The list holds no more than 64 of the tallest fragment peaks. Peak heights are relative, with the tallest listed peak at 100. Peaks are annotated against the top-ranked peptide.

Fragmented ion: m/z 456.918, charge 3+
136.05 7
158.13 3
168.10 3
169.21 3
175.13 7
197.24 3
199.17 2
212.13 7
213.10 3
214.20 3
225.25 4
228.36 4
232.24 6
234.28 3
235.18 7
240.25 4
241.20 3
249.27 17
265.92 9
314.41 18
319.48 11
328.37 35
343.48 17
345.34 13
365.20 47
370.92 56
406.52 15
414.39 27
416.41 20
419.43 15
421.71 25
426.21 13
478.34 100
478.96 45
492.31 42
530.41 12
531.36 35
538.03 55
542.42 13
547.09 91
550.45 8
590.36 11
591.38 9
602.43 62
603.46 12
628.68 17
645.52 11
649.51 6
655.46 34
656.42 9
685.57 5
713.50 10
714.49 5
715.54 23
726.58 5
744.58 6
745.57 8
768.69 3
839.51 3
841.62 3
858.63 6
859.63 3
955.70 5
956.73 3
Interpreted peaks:
136.05,immonium Y
158.13,y1-17
175.13,y1
214.20,y2-18
232.24,y2
249.27,a2 or y6^3+
265.92,y4^2+
314.41,y5-18^2+
319.48,y8^3+
345.34,y3
365.20,y9^3+
414.39,b3
419.43,y10^3+
478.34,y8^2+
530.41,y4
547.09,y9^2+
628.68,y10^2+
645.52,y5
744.58,y6
839.51,b7
858.63,y7
859.63,y7 iso1
955.70,y8
956.73,y8 iso1
Peptide: IYHPNVDK(cam)LGR (very likely, 90%)
PTMs: carbamidomethylation on K8 | Elemental formula: C61H97N19O17 | Share of listed intensity explained: 41% | Bonds covered: 10 of 10 | Residues the ladder does not order: none

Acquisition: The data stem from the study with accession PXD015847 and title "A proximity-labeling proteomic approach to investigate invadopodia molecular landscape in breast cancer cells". Organism of origin: Homo sapiens. The sample: strain: MDA-MB-231; material: cells; extract: avidin pulldown of biotinylated proteins. The enzyme used for digestion was trypsin. Instrument: LTQ Orbitrap Velos. Fragment masses are of low resolution, good to about 0.5 m/z.